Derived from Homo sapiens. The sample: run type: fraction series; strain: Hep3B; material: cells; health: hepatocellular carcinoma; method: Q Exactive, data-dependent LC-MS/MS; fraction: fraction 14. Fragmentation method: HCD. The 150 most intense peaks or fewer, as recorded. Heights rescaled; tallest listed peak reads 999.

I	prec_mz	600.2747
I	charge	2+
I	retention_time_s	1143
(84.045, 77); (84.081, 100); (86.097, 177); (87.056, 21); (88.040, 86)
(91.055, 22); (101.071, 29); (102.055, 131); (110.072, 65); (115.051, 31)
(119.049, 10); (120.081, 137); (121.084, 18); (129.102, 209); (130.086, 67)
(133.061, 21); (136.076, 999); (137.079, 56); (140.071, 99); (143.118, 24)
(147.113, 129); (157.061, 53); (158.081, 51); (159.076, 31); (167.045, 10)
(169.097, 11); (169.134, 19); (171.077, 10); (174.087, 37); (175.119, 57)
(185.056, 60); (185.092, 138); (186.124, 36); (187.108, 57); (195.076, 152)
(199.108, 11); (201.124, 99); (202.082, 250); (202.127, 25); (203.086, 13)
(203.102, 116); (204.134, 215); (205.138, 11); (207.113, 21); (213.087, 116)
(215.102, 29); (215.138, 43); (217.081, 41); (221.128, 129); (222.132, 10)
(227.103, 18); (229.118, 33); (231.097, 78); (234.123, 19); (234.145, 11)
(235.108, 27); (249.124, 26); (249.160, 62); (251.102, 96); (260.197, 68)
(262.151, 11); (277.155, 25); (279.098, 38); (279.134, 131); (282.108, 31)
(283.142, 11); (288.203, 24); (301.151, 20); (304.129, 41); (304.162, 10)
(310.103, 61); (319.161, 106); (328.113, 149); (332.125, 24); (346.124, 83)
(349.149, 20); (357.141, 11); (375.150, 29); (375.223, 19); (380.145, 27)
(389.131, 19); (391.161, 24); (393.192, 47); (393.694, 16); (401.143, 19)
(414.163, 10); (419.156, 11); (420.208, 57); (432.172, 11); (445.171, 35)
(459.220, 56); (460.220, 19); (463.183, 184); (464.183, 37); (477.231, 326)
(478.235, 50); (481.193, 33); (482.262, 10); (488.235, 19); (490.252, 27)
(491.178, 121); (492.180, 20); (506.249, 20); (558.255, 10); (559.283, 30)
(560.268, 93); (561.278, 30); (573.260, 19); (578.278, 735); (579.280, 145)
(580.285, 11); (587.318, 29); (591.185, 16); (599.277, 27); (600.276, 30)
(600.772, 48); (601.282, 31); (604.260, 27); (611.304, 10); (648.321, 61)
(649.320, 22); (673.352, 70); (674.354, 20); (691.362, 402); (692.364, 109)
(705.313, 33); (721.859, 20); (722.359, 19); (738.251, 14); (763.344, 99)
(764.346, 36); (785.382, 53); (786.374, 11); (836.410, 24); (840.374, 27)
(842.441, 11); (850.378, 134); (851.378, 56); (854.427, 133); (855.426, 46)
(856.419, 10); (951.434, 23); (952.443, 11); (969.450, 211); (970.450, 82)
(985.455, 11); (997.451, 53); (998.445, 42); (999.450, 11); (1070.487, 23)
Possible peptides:
1. ETDYLTGTDGK (confidence 0.99)
Modifications: none
Elemental formula: C50H78N12O22
Cleavages seen: 9 of 10
From protein: Aconitate hydratase, mitochondrial (ACO2, Q99798)
Position in protein: 510-520
Order taken from the database: E1-T2
Annotation:
mz,ion
84.045,imm. E-18
84.081,imm. K-17
86.097,imm. L/I
88.040,imm. D
102.055,a1
129.102,y1-18
130.086,y1-17
136.076,imm. Y
137.079,imm. Y M+1
147.113,y1
159.076,internal TG
186.124,y2-18
187.108,y2-17
203.102,a2
204.134,y2
205.138,y2 M+1
213.087,b2-18
215.138,internal LT
217.081,internal TD
231.097,b2
249.160,internal YL-28
251.102,internal DY-28
277.155,internal YL
279.098,internal DY
301.151,y3-18
319.161,y3
328.113,b3-18
346.124,b3
375.150,internal TGTD
380.145,internal TDY
420.208,y4
459.220,y5-18
460.220,y5-18 M+1
477.231,y5
478.235,y5 M+1
491.178,b4-18
492.180,b4-18 M+1
560.268,y6-18
578.278,y6
579.280,y6 M+1
580.285,y6 M+2
600.276,parent^2
604.260,b5-18
673.352,y7-18
674.354,y7-18 M+1
691.362,y7
692.364,y7 M+1
705.313,b6-18
836.410,y8-18
854.427,y8
855.426,y8 M+1
951.434,y9-18
952.443,y9-18 M+1
969.450,y9
970.450,y9 M+1